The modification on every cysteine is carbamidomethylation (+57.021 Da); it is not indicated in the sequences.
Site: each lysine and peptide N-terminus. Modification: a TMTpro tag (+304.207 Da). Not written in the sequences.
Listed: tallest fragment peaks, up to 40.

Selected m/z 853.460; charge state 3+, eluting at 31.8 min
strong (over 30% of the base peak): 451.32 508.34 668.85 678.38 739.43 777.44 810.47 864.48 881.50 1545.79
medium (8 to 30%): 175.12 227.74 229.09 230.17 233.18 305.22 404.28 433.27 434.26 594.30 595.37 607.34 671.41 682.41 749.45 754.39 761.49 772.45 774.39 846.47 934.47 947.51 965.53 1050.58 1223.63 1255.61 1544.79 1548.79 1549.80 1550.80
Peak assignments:
229.09  internal NGG
305.22  intact tag
433.27  b_1+
451.32  y_1+
508.34  y_2+
595.37  y_3+
607.34  b_3+
678.38  b_4+
682.41  y_4+
739.43  y_5+
749.45  a_5+
777.44  b_5+
810.47  y_6+
846.47  b_6-H2O+
864.48  b_6+
881.50  y_7+
947.51  b_7-H2O+
965.53  b_7+
1223.63  b_10+
Best match: QSSAVSTSGNLNGGIAAGSSGK
Conf.: 99%
Modifications: only the fixed ones
Formula: C93[13C]14H182N28[15N]4O39
Monoisotopic mass: 2557.3593 Da
Explained intensity: 62%
Backbone bonds with an ion: 14 of 21
From protein: Set1/Ash2 histone methyltransferase complex subunit ASH2 (ASH2L, Q9UBL3)
Species: Homo sapiens
Measured neutral mass: 2557.358 Da

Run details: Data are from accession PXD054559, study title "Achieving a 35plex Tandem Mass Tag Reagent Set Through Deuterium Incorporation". The sample comes from Homo sapiens. The proteins were cleaved with trypsin. Fragmentation = HCD.